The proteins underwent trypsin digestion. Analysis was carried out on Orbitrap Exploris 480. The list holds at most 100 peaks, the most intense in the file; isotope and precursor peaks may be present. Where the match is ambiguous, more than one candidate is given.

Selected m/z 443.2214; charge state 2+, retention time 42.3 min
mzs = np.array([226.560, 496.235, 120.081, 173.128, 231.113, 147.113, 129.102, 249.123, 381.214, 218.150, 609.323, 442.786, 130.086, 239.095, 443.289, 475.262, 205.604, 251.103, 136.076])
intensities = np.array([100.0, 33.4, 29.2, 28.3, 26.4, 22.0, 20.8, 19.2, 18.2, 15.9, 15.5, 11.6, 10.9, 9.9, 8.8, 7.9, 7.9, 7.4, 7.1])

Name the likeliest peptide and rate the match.
#1 EFIDYAK [99%]

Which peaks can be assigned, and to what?
496.235 y4, 120.081 immonium F, 147.113 y1, 129.102 y1-H2O, 249.123 a2, 381.214 y3, 218.150 y2, 609.323 y5, 130.086 y1-NH3, 136.076 immonium Y

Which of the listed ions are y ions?
y1, y2, y3, y4 and y5.